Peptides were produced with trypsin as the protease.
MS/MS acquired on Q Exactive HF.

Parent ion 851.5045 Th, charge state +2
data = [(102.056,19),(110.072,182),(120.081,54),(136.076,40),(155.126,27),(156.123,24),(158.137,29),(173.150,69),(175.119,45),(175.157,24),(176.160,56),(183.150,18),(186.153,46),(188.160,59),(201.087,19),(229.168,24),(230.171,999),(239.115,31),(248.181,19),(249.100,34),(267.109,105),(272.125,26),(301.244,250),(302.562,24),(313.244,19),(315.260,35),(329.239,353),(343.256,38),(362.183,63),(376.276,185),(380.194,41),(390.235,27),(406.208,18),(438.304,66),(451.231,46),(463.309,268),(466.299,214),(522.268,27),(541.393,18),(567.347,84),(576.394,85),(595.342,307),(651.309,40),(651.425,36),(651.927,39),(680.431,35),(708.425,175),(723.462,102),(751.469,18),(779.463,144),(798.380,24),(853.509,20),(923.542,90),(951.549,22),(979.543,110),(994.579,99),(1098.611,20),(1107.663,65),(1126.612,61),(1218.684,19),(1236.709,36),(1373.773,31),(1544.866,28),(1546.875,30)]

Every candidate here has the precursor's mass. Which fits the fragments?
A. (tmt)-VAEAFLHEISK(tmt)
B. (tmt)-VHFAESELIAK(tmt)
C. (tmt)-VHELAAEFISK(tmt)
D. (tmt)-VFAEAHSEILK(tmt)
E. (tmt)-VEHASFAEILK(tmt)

(tmt)-VHELAAEFISK(tmt), option C. Matched b and y ion counts: 6 for A, 5 for B, 17 for C, 3 for D and 5 for E.

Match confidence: 0.99
Explained peaks: cleaved tag (230.171); b1 (329.239); b3 (595.342); y2 (463.309); a1 (301.244); b2 (466.299); y1 (376.276); immonium H (110.072); b4 (708.425); b5 (779.463); b7 (979.543); int HE (267.109); y4 (723.462); y7 (994.579); y6 (923.542); y3 (576.394); a3 (567.347); a2 (438.304); y8 (1107.663); int HEL-H2O (362.183); b8 (1126.612); immonium F (120.081); int HELA (451.231); int HEL (380.194); y9 (1236.709); a4 (680.431); int HE-H2O (249.100); y10 (1373.773); int HE-CO (239.115); b5++ (390.235); int AAE (272.125); a7 (951.549); a8 (1098.611); int AE (201.087); immonium E (102.056); a5 (751.469)